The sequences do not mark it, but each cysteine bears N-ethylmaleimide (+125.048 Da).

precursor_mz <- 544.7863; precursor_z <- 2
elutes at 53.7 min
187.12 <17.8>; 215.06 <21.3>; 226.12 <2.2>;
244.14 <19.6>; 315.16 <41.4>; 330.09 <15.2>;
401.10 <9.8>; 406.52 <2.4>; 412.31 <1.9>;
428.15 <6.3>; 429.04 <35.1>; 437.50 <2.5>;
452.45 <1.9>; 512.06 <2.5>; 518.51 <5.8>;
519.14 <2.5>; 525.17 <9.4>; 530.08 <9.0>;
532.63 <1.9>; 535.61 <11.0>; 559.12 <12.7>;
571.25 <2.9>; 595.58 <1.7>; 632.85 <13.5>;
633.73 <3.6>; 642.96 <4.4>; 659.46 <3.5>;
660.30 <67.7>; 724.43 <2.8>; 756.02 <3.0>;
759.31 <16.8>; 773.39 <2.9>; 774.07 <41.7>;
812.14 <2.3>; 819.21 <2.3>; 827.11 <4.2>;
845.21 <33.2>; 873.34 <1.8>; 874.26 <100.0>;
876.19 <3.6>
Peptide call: N[Deamidated]VDVTMIAPK, 0.98
Mods: deamidation on N1 | Formula: C47H81N11O16S | Precursor error: -0.3 ppm | Intensity explained: 85% | Bonds covered: 7 of 9 | Neutral mass: 1087.558 Da | Residues whose order the peaks leave open: N1-V2, P9-K10
Peaks accounted for: 874.26 -> y8, 660.30 -> y6, 774.07 -> b7, 315.16 -> y3, 429.04 -> b4, 845.21 -> b8, 215.06 -> b2, 244.14 -> y2, 187.12 -> a2, 759.31 -> y7, 330.09 -> b3, 559.12 -> y5, 535.61 -> p-H2O²⁺, 401.10 -> a4, 530.08 -> b5, 428.15 -> y4, 512.06 -> b5-H2O, 226.12 -> y2-H2O

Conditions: Cleaved with trypsin. Instrument used: Orbitrap Fusion Lumos. Fragmentation used: CID. Fragments were measured at unit resolution, so match them within 0.5 m/z.